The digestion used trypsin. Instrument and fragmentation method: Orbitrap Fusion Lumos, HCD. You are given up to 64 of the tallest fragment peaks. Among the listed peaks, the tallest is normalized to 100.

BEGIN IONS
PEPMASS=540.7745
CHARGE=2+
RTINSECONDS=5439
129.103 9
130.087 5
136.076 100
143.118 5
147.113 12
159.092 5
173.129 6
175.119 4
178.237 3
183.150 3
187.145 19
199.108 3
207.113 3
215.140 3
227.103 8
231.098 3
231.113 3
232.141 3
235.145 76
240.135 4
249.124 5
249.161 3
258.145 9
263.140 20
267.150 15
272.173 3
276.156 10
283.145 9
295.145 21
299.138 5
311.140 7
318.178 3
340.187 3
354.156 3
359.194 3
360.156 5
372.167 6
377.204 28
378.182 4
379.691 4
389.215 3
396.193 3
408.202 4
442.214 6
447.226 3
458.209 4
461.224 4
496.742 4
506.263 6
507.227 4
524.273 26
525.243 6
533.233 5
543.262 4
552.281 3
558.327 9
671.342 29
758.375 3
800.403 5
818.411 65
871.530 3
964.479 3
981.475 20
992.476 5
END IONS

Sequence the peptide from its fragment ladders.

From precursor m/z 540.7745 and charge 2+, the neutral mass comes to 1079.534 Da.

y ions in order from the C-terminus, measured from water plus a proton (19.018):
y1 147.113: +128.095 = K
y2 276.156: +129.043 = E
y3 377.204: +101.048 = T
y4 524.273: +147.069 = F
y5 671.342: +147.069 = F
y6 818.411: +147.069 = F
y7 981.475: +163.064 = Y
MH+ exceeds the last y ion by 99.07, corresponding to V

The matching sequence is VYFFFTEK, which has a calculated mass of 1079.533 Da.

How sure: 99%
Peaks accounted for:
129.103,y1-H2O
130.087,y1-NH3
136.076,imm(Y)
147.113,y1
231.098,TE internal
231.113,FT-H2O internal
235.145,a2
249.124,FT internal
258.145,y2-H2O
263.140,b2
267.150,FF-CO internal
276.156,y2
283.145,YF-CO internal
295.145,FF internal
311.140,YF internal
359.194,y3-H2O
377.204,y3
378.182,FFT-H2O internal
396.193,FFT internal
442.214,FFF internal
458.209,YFF internal
506.263,y4-H2O
524.273,y4
543.262,FFFT internal
671.342,y5
800.403,y6-H2O
818.411,y6
981.475,y7